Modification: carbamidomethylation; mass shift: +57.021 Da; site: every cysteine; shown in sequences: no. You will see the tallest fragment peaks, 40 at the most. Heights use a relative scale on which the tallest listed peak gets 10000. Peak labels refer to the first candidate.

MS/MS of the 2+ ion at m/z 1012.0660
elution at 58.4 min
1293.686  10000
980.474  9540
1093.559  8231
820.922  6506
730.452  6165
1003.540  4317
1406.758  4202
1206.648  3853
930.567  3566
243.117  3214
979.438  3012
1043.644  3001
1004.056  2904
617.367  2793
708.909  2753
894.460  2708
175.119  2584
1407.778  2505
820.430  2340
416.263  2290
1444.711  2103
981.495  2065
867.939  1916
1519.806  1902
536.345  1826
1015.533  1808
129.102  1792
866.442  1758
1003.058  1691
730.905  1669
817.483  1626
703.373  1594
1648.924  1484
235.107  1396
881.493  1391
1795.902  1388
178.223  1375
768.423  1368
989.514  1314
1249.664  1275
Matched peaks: y1 = 175.119; y3 = 416.263; y6 = 703.373; y7 = 866.442; y8 = 980.474; y9 = 1093.559; y10 = 1206.648; y11 = 1293.686; y12 = 1406.758; b5 = 617.367; b6 = 730.452; b7 = 817.483; b8 = 930.567; b9 = 1043.644; p-H2O^2+ = 1003.058; p-NH3^2+ = 1003.540
What it could be:
* KVFELISLLNYTADQIR	firm, 99%
Modifications: none; Chemical formula: C93H151N23O27; Precursor error: +1.2 ppm; Intensity explained: 56%; Cleavages seen: 9 of 16; Residues whose order the peaks leave open: K1-L5, T12-D14, Q15-I16

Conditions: Method used for fragmentation: HCD. Source: synthetic peptides.